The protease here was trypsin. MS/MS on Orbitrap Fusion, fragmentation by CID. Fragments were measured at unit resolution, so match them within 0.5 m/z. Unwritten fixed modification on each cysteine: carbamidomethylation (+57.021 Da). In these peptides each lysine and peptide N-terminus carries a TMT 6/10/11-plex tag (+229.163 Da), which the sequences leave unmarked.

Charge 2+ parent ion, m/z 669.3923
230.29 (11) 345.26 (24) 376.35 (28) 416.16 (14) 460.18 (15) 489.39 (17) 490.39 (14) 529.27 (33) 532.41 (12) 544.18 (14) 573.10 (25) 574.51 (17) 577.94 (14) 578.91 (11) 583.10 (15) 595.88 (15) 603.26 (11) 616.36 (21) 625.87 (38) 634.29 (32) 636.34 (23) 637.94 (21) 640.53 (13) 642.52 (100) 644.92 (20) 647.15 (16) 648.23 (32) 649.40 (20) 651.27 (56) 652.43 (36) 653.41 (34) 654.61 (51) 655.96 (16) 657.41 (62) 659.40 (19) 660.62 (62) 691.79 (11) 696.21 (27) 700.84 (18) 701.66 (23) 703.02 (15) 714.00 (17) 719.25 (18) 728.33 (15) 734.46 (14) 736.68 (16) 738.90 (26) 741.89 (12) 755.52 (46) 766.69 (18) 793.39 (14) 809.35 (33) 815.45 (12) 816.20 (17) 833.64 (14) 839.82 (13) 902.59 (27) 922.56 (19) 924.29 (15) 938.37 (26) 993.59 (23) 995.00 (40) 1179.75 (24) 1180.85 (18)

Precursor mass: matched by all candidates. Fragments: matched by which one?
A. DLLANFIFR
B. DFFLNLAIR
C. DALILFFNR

The peptide is DALILFFNR (C).

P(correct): 99%
Fragment ions: 345.26 is b1, 416.16 is b2, 529.27 is b3, 642.52 is b4, 660.62 is p-H2O²⁺, 696.21 is y5, 755.52 is b5, 809.35 is y6, 902.59 is b6, 922.56 is y7, 993.59 is y8